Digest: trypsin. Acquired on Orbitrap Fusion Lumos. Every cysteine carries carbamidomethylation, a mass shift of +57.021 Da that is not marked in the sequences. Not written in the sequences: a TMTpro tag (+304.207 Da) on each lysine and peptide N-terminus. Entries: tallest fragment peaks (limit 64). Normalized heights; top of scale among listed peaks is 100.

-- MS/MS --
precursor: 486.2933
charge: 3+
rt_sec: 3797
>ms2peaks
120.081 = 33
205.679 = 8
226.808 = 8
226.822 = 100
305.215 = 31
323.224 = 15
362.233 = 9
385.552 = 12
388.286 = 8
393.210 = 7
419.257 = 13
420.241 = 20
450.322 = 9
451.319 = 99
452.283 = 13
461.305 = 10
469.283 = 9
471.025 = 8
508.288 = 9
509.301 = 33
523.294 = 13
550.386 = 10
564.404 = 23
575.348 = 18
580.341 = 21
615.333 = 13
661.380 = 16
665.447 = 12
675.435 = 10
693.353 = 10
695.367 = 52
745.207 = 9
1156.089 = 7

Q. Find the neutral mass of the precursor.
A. Using (m/z − 1.00728) × 3, the mass is 1455.858 Da.

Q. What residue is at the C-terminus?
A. Lysine, written K.

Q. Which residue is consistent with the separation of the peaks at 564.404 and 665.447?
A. The gap is 101.043, which matches threonine (T), residue mass 101.048.

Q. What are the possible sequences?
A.
#1 FGADPTLK	very strong

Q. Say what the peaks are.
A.
451.319 → y1
564.404 → y2
665.447 → y3
452.283 → b1
509.301 → b2
580.341 → b3
695.367 → b4
120.081 → imm F
305.215 → tag ion

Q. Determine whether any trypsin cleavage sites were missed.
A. None present.

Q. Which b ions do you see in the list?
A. b1, b2, b3 and b4.